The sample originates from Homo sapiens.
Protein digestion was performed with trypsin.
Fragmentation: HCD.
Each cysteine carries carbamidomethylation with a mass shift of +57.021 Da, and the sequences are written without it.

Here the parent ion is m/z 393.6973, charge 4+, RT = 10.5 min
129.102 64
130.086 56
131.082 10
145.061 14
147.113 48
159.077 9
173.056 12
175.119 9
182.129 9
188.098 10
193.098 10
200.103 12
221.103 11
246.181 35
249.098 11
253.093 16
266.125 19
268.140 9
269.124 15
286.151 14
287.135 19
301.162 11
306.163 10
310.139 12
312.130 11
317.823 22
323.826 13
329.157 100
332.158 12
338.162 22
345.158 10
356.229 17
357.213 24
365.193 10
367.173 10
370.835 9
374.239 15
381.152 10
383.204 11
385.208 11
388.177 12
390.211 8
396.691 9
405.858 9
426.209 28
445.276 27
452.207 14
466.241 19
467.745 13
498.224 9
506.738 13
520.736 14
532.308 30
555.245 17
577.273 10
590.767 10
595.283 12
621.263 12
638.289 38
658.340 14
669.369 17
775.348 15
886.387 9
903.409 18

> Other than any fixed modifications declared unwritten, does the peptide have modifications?
Yes. Reportable: carbamylation on the N-terminus.

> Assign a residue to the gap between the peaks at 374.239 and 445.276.
The residue mass of alanine (A) is 71.037, which matches the gap of 71.037.

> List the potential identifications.
* [Carbamyl]-ERPPDHQHSAQVK - 99%

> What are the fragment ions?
[(147.113, "y(1)"), (246.181, "y(2)"), (374.239, "y(3)"), (445.276, "y(4)"), (532.308, "y(5)"), (669.369, "y(6)"), (467.745, "y(8)++"), (173.056, "b(1)"), (329.157, "b(2)"), (426.209, "b(3)"), (638.289, "b(5)"), (775.348, "b(6)"), (388.177, "b(6)++"), (903.409, "b(7)"), (452.207, "b(7)++"), (520.736, "b(8)++"), (129.102, "y(1)-H2O"), (130.086, "y(1)-NH3"), (356.229, "y(3)-H2O"), (357.213, "y(3)-NH3"), (390.211, "y(7)-H2O++"), (312.130, "b(2)-NH3"), (621.263, "b(5)-NH3"), (886.387, "b(7)-NH3"), (555.245, "b(9)-H2O++"), (590.767, "b(10)-H2O++"), (145.061, "a(1)"), (301.162, "a(2)"), (131.082, "int(SA-CO)"), (159.077, "int(SA)"), (200.103, "int(AQ)"), (253.093, "int(DH)"), (266.125, "int(HQ)"), (269.124, "int(SAQ-H2O)"), (287.135, "int(SAQ)"), (310.139, "int(PPD)"), (381.152, "int(DHQ)"), (466.241, "int(RPPD)")]

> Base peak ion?
The annotation at m/z 329.157 is b(2), which stands for the first 2 residues (ER), charge 1+.

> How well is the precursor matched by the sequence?
The computed m/z is 393.6973; the error is therefore 0.0 ppm.